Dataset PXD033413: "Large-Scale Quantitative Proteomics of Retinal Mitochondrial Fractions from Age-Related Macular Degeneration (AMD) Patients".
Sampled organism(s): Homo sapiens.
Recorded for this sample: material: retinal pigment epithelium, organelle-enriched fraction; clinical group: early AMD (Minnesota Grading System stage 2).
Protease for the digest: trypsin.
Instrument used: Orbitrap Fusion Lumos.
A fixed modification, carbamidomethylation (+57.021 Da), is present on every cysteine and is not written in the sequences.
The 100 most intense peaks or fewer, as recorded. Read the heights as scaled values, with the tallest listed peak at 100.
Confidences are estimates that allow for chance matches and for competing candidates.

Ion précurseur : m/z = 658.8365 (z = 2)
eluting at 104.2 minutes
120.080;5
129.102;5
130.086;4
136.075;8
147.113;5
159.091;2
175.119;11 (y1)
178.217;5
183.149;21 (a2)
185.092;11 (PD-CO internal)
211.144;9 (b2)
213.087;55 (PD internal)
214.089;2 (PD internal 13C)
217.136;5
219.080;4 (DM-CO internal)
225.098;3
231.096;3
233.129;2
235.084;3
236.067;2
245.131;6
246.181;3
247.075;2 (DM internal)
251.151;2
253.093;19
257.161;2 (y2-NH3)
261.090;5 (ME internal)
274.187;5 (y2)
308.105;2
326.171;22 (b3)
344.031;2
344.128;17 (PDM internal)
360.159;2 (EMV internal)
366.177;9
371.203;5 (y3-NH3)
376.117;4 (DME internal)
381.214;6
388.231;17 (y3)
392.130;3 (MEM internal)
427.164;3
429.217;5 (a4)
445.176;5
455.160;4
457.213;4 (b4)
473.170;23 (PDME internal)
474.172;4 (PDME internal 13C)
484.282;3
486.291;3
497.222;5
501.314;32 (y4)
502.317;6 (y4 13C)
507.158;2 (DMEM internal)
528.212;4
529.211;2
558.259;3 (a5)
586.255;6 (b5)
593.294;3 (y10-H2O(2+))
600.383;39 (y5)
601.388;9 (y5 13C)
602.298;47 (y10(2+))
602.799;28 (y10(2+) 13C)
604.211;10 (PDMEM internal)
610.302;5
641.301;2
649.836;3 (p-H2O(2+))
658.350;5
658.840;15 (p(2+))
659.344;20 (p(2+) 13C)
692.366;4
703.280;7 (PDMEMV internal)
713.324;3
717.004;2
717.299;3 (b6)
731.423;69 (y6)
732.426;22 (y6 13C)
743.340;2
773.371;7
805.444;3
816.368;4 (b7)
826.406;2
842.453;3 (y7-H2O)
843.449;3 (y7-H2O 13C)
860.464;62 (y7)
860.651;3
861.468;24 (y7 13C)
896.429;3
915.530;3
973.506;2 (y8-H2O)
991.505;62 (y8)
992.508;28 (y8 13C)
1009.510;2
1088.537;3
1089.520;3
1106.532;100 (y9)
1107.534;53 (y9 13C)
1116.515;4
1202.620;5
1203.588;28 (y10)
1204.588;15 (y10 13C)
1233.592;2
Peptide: LPDMEMVINVR (prob. 99%)
Modified residues: none | Molecular formula: C56H97N15O17S2 | Mass error: -3.3 ppm | Matched intensity: 83% | Backbone bonds with an ion: 10 of 10 | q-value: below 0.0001 | Protein match: Protein O-glucosyltransferase 1 (POGLUT1, Q8NBL1) | Location: 122-132 | Organism: Homo sapiens | Precursor neutral mass: 1315.658 Da